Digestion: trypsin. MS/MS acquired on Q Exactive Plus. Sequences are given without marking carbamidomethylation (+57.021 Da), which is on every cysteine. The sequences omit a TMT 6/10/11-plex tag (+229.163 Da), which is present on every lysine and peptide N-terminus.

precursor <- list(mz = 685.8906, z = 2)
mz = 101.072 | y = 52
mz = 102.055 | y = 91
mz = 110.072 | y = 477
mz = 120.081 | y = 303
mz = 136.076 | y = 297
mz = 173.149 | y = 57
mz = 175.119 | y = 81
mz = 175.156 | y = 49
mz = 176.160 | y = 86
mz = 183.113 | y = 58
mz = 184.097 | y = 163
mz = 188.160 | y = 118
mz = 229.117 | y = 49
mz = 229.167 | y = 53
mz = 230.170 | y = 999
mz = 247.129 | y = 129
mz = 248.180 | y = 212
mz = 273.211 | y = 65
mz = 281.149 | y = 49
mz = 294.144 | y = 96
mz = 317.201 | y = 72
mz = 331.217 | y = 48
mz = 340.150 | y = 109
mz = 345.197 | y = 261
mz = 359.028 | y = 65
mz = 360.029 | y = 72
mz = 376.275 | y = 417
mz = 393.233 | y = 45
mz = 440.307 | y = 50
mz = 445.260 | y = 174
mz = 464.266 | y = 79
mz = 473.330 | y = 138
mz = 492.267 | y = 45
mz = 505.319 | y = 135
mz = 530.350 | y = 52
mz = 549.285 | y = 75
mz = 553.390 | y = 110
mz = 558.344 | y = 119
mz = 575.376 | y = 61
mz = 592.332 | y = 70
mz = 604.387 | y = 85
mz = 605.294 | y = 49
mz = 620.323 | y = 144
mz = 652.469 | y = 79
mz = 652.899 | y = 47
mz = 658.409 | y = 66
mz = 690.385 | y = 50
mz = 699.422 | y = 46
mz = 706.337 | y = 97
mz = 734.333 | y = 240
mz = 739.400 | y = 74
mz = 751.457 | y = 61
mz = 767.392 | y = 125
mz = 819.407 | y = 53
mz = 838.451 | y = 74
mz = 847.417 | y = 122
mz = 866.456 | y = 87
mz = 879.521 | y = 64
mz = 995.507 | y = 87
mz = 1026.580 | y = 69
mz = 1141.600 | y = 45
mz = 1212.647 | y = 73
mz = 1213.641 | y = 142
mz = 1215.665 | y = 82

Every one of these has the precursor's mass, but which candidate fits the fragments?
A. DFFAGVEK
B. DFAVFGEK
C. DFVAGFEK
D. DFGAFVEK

Answer: D, DFGAFVEK.

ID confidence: 99%
Matched peaks:
mz,ion
230.170,intact tag
376.275,y1
120.081,immonium F
345.197,b1
620.323,b4
505.319,y2
767.392,b5
102.055,immonium E
866.456,b6
995.507,b7
604.387,y3
464.266,a2
549.285,b3
739.400,a5
317.201,a1
592.332,a4
1026.580,y7
879.521,y6
751.457,y4
492.267,b2